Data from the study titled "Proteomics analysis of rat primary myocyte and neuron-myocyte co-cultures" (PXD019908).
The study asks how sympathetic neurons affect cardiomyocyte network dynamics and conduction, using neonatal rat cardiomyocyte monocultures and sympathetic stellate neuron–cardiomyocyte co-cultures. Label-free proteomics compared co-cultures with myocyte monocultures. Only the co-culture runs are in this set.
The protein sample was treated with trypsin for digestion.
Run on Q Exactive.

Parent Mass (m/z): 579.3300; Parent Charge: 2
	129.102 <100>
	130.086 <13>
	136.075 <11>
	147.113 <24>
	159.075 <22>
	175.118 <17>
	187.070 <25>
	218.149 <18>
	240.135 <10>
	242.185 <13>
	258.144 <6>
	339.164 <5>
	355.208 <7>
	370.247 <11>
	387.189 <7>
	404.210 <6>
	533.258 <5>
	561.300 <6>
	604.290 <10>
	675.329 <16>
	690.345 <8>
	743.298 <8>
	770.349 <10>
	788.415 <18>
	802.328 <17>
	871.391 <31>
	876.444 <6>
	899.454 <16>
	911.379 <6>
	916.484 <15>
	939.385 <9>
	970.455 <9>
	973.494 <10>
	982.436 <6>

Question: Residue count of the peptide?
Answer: A total of 10 residues.

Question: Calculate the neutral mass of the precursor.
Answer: With 1.00728 as the proton mass, (m/z − 1.00728) × 2 = 1156.645 Da.

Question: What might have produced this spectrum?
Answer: LKQLAAEQEK
Conf.: 99%

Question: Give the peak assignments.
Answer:
  129.10 y1-H2O
  147.11 y1
  788.42 y7
  899.45 y8-NH3
  675.33 y6
  916.48 y8
  242.19 b2
  130.09 y1-NH3
  370.25 b3
  604.29 y5
  387.19 y3-NH3
  258.14 y2-H2O
  404.21 y3
  533.26 y4

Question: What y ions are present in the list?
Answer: y1, y3, y4, y5, y6, y7 and y8.